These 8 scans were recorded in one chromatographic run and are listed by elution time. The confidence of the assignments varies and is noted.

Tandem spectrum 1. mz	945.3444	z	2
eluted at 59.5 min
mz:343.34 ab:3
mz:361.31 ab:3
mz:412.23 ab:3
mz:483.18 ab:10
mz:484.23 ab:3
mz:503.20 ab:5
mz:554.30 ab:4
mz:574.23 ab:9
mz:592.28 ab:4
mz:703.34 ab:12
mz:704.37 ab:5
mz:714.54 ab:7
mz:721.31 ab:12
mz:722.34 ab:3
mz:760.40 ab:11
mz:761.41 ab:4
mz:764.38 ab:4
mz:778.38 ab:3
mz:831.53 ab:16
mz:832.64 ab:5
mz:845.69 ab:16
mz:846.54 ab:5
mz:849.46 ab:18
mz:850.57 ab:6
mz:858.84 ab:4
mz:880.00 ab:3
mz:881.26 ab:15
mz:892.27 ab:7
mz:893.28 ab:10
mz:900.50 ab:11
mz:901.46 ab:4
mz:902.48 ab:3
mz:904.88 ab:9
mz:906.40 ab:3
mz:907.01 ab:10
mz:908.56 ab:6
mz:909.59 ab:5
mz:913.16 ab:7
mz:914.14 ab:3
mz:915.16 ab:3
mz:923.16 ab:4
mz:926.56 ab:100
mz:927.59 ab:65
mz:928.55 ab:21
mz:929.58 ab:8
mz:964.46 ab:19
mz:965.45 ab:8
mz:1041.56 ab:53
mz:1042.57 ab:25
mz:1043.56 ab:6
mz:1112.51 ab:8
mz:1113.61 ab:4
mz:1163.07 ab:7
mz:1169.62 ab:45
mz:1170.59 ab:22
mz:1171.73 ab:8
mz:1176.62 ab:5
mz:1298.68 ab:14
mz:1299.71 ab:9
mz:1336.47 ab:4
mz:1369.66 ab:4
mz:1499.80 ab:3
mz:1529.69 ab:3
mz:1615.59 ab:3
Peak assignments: 554.30 y4 | 714.54 y5 | 926.56 y7 | 1041.56 y8 | 1112.51 y9 | 1169.62 y10 | 1298.68 y11 | 1369.66 y12 | 1529.69 y13 | 845.69 y14(2+) | 881.26 y15(2+) | 361.31 b3 | 592.28 b5 | 721.31 b6 | 778.38 b7 | 849.46 b8 | 964.46 b9 | 1176.62 b11 | 1336.47 b12 | 908.56 y7-H2O | 343.34 b3-H2O | 503.20 b4-H2O | 574.23 b5-H2O | 703.34 b6-H2O | 760.40 b7-H2O | 831.53 b8-H2O | 722.34 b6 M+1 | 832.64 b8-H2O M+1 | 850.57 b8 M+1 | 927.59 y7 M+1 | 965.45 b9 M+1 | 1042.57 y8 M+1 | 1113.61 y9 M+1 | 1170.59 y10 M+1 | 1299.71 y11 M+1
Suggested sequence: EAC[+57.0215]C[+57.0215]AEGADPDC[+57.0215]YDTR - 0.99

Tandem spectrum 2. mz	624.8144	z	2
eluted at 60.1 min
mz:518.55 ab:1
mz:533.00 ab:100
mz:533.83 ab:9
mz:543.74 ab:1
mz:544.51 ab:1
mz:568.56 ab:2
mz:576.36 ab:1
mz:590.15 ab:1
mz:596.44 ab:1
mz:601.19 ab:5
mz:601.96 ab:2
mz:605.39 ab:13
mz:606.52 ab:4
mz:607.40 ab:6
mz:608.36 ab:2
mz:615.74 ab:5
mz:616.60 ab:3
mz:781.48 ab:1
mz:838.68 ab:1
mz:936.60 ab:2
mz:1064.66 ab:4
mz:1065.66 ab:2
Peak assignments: 1064.66 y9 | 533.00 y9(2+) | 601.19 y6-NH3 | 615.74 precursor-H2O(2+) | 1065.66 y9 M+1
Suggested sequence: LAPE[+57.0215]YEAAATR - 0.25; alternatively LAPEYE[+57.0215]AAATR - 0.05
The fragments leave the site open.

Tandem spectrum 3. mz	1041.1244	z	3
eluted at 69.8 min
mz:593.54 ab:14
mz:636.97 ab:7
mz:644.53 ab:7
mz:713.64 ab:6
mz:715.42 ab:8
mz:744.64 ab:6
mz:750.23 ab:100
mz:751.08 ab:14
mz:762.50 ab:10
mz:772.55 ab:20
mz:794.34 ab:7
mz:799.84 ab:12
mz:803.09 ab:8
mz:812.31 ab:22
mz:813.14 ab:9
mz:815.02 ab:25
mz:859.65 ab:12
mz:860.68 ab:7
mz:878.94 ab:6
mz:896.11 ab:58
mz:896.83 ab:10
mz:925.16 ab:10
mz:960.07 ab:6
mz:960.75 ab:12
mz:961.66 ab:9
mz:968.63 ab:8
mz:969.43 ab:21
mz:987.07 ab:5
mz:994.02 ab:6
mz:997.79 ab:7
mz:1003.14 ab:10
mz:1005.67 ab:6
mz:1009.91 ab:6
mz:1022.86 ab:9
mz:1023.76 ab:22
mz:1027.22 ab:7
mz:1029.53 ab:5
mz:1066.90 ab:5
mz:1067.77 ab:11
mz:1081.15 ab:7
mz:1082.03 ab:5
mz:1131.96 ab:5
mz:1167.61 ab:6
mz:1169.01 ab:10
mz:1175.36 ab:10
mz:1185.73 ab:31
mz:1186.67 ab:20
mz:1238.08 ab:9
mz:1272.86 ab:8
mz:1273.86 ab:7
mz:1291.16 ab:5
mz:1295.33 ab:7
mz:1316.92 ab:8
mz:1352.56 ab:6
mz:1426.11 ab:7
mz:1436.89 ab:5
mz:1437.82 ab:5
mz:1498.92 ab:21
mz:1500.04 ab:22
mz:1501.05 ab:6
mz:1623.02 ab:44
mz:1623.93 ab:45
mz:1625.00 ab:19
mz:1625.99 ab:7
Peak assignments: 715.42 y6 | 772.55 y7 | 859.65 y8 | 1185.73 y11 | 593.54 y11(2+) | 1272.86 y12 | 636.97 y12(2+) | 1498.92 y14 | 750.23 y14(2+) | 799.84 y15(2+) | 1238.08 y23(2+) | 960.07 b18-H2O(2+) | 960.75 y9 or b18-NH3(2+) | 860.68 y8 M+1 | 1186.67 y11 M+1 | 1273.86 y12 M+1 | 1500.04 y14 M+1
Suggested sequence: SSEEVDGQHPAQ[+0.9840]EEVPESPQTSGPEAENR - 0.50; alternatively SSEEVDGQHPAQEEVPESPQ[+0.9840]TSGPEAENR - 0.30
The fragments leave the site open.

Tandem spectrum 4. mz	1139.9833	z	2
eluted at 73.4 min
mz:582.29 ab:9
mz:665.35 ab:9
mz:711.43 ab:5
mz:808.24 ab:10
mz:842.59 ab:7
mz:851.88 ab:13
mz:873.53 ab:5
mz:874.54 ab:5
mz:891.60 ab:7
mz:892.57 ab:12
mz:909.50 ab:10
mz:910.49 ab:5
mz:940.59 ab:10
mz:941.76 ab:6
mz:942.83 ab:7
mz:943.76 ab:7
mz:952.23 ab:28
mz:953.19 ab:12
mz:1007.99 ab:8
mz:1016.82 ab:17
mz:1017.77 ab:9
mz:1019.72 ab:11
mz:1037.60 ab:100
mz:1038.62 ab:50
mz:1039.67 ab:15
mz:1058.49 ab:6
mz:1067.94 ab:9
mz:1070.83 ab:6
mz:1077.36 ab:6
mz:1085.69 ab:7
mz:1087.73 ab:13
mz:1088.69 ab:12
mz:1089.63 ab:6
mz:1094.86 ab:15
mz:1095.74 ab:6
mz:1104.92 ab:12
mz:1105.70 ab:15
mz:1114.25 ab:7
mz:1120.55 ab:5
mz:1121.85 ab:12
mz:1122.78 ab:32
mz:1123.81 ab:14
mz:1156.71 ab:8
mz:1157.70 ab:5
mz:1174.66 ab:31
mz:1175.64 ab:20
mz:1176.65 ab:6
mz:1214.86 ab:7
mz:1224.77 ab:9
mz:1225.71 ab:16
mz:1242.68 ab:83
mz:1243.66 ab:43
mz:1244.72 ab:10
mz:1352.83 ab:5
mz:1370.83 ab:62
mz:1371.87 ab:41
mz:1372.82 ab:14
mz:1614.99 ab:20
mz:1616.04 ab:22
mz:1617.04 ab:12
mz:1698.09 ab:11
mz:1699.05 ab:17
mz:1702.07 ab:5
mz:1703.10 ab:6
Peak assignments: 582.29 y4 | 711.43 y5 | 940.59 y8 | 1037.60 y9 | 1174.66 y10 | 1370.83 y12 | 1614.99 y14 | 808.24 y14(2+) | 1702.07 y15 | 851.88 y15(2+) | 952.23 y17(2+) | 665.35 b6 | 909.50 b8 | 1105.70 b10 | 1242.68 b11 | 1156.71 y10-H2O | 1352.83 y12-H2O | 842.59 y15-H2O(2+) | 891.60 b8-H2O | 892.57 b8-NH3 | 1225.71 b11-NH3 | 1016.82 y18(2+) or b18(2+) | 1087.73 y19-H2O(2+) or b10-H2O | 910.49 b8 M+1 | 941.76 y8 M+1 | 1038.62 y9 M+1 | 1175.64 y10 M+1 | 1243.66 b11 M+1 | 1371.87 y12 M+1 | 1616.04 y14 M+1 | 1703.10 y15 M+1
Suggested sequence: SC[+57.0215]ESNSPFPVHPGTAEC[+57.0215]C[+71.0371]TK - 0.70

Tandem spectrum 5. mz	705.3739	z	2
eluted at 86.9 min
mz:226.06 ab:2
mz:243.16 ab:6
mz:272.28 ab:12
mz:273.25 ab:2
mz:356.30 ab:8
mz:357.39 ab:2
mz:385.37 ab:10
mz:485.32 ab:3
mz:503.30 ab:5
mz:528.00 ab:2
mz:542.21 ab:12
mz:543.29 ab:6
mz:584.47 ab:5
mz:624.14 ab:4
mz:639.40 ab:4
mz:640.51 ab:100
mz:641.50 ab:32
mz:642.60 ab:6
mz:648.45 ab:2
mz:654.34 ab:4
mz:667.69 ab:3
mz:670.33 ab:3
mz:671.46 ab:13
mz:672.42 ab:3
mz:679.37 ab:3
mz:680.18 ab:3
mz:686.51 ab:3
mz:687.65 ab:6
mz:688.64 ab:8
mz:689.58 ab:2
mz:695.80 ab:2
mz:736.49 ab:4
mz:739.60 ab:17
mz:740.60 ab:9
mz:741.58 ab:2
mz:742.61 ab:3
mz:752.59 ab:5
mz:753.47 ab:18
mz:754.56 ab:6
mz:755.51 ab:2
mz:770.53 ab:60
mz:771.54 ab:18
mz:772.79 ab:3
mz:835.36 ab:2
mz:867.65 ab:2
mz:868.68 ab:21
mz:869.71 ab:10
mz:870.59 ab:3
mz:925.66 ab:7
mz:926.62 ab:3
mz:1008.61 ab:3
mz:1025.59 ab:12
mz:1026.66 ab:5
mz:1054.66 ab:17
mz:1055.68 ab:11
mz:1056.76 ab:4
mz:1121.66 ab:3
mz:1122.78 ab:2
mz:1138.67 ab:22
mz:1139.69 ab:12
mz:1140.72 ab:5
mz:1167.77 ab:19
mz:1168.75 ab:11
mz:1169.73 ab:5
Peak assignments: 272.28 y2 | 385.37 y3 | 640.51 y6 | 739.60 y7 | 868.68 y8 | 1054.66 y9 | 1167.77 y10 | 584.47 y10(2+) | 648.45 y11(2+) | 243.16 b2 | 356.30 b3 | 542.21 b4 | 671.46 b5 | 770.53 b6 | 867.65 b7 | 1025.59 b9 | 1138.67 b10 | 654.34 b5-NH3 | 752.59 b6-H2O | 753.47 b6-NH3 | 1008.61 b9-NH3 | 1121.66 b10-NH3 | 357.39 b3 M+1 | 641.50 y6 M+1 | 672.42 b5 M+1 | 740.60 y7 M+1 | 754.56 b6-NH3 M+1 | 771.54 b6 M+1 | 869.71 y8 M+1 | 1026.66 b9 M+1 | 1055.68 y9 M+1 | 1122.78 b10-NH3 M+1 | 1139.69 b10 M+1 | 1168.75 y10 M+1
Suggested sequence: NQLE[+57.0215]EVPSALPR - 0.55; alternatively NQLEE[+57.0215]VPSALPR - 0.20
The fragments leave the site open.

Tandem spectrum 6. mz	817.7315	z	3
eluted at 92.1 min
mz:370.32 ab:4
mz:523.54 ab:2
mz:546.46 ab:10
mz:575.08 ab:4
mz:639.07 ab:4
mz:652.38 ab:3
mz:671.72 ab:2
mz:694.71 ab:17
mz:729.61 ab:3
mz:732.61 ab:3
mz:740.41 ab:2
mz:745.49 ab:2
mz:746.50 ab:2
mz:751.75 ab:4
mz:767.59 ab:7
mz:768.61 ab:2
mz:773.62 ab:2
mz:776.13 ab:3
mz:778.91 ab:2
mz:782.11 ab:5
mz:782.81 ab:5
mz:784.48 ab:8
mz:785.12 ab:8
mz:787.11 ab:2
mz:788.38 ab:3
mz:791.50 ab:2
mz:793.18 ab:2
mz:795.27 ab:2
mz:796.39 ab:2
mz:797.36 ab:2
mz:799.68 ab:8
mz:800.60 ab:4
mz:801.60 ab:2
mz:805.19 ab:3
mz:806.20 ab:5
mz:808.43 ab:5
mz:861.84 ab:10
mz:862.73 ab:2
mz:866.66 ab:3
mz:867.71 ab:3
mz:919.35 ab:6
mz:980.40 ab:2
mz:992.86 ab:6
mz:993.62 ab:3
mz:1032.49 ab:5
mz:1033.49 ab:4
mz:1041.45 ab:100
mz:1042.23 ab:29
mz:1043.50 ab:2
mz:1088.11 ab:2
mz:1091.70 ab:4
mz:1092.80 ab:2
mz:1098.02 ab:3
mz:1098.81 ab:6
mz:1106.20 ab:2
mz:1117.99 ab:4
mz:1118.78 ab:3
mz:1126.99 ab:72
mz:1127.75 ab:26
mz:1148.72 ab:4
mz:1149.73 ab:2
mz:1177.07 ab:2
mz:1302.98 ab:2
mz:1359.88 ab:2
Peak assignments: 767.59 y6 | 866.66 y7 | 1091.70 y9 | 1148.72 y10 | 861.84 y15(2+) | 1041.45 y18(2+) | 1098.81 y19(2+) | 1126.99 y20(2+) | 370.32 b4 | 784.48 b15-H2O(2+) | 694.71 y18(3+) or y12-H2O(2+) | 768.61 y6 M+1 | 1092.80 y9 M+1 | 1149.73 y10 M+1
Suggested sequence: VVGNPFDSKTEQ[+0.9840]GPQVDETQFK - 0.45; alternatively VVGNPFDSKTEQGPQ[+0.9840]VDETQFK - 0.40
The fragments leave the site open.

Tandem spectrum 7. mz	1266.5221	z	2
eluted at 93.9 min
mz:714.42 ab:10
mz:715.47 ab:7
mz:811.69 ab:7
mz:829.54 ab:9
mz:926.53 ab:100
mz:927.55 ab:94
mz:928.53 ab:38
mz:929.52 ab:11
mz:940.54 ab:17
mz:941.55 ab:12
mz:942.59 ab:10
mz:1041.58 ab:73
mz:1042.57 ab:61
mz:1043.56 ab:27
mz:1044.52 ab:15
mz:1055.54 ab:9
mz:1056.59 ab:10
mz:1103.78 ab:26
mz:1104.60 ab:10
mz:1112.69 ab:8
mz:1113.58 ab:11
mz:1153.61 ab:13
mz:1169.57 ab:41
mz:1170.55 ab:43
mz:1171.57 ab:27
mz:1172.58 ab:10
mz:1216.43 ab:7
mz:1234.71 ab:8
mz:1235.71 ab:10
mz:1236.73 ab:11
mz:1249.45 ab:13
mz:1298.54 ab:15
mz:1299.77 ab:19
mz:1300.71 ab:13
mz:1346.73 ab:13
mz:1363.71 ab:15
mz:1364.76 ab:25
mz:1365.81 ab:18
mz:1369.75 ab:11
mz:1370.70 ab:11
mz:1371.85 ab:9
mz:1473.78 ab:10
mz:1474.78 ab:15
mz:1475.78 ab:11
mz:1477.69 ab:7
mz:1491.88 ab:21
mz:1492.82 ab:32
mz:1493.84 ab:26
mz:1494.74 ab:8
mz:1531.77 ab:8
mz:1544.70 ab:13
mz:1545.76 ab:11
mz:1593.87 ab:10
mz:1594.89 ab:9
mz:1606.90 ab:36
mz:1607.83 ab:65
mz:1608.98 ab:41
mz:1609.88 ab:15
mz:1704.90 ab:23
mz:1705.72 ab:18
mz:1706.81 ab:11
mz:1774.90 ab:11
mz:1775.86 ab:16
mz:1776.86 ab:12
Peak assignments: 714.42 y5 | 926.53 y7 | 1041.58 y8 | 1112.69 y9 | 1169.57 y10 | 1298.54 y11 | 1369.75 y12 | 1774.90 y15 | 1234.71 b11 | 1363.71 b12 | 1491.88 b14 | 1606.90 b15 | 811.69 b8-H2O | 1473.78 b14-H2O | 829.54 b8 or y6 | 1042.57 y8 M+1 | 1370.70 y12 M+1
Suggested sequence: EVVSLTEAC[+57.0215]C[+71.0371]AEGADPDC[+57.0215]YDTR - 0.35

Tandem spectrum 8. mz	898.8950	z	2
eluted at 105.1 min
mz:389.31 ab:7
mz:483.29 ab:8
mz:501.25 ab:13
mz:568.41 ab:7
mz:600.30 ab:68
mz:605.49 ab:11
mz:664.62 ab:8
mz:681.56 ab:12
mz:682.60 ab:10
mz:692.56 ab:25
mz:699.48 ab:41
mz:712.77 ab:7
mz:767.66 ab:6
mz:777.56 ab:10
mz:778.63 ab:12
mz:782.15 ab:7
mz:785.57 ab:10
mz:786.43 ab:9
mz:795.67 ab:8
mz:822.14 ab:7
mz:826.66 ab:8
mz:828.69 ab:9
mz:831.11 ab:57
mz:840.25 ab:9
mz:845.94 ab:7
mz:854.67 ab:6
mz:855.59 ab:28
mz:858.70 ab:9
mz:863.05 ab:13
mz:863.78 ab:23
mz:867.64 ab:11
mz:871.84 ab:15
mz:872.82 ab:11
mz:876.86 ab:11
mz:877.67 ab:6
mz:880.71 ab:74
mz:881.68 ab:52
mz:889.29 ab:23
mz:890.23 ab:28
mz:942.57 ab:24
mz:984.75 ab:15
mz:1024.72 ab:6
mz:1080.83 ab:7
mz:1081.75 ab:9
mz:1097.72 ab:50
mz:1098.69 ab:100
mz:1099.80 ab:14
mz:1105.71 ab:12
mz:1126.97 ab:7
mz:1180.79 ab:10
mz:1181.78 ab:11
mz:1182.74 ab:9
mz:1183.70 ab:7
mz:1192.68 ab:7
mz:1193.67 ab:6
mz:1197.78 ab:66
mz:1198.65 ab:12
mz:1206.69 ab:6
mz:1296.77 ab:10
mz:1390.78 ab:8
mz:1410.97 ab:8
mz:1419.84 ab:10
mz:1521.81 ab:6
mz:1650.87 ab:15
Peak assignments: 389.31 y3 | 605.49 y5 | 692.56 y6 | 855.59 y7 | 984.75 y8 | 1098.69 y9 | 1197.78 y10 | 1296.77 y11 | 1410.97 y12 | 501.25 b4 | 600.30 b5 | 699.48 b6 | 942.57 b8 | 1105.71 b9 | 1192.68 b10 | 1521.81 b13 | 1650.87 b14 | 1180.79 y10-NH3 | 483.29 b4-H2O | 681.56 b6-H2O | 1390.78 b12-H2O | 890.23 precursor-H2O(2+) | 1099.80 y9 M+1 | 1193.67 b10 M+1 | 1198.65 y10 M+1
Suggested sequence: [+27.9949]-DNENVVNEYSSELEK - 0.85

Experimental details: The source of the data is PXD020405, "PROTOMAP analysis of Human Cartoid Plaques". Derived from Homo sapiens. Sample details: material: carotid atherosclerotic plaque tissue; clinical group: carotid atherosclerosis; method: SDS-PAGE in-gel tryptic digest, label-free LC-MS/MS; fraction: gel band 10. The enzyme used for digestion was trypsin. The technique used to fragment the peptides was CID. Fragment masses are of low resolution, good to about 0.5 m/z.